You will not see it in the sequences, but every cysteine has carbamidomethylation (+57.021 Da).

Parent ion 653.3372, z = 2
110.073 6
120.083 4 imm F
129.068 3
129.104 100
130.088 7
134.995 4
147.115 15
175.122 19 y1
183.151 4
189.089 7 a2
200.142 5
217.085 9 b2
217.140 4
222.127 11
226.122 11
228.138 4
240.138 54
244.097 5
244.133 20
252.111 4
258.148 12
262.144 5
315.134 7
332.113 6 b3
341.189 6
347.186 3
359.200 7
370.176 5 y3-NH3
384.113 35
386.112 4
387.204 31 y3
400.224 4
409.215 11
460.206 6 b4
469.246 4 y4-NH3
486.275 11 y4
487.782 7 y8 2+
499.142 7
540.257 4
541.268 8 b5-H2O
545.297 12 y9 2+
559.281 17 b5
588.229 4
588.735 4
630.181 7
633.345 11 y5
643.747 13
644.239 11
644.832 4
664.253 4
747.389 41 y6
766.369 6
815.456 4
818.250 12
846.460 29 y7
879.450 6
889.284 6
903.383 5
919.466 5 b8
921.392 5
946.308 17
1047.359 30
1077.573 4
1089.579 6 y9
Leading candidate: SEDKVNFVPDR
Confidence in the match: 99%
Modifications: none; Elemental formula: C56H88N16O20; Theoretical neutral mass: 1304.6361 Da; Matched intensity: 32%; Bonds covered: 8 of 10; Protein: Valine--tRNA ligase (valS, A0A291C1F8); Position in protein: 381-391; Species: Brochothrix thermosphacta; Measured neutral mass: 1304.660 Da; Order taken from the database: S1-E2, P9-D10

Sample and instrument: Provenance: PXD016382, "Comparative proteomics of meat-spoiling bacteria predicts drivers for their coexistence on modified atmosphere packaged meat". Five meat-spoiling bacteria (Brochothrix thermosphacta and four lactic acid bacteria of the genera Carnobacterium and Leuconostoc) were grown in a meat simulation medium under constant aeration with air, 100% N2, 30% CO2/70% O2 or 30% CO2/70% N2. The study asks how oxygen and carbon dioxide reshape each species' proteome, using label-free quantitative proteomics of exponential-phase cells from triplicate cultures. The sample: material: bacterial cells; medium: meat simulation medium; time: exponential growth phase. The proteins were cleaved with trypsin. The mass spectrometer used was Q Exactive HF-X, with HCD as the fragmentation method.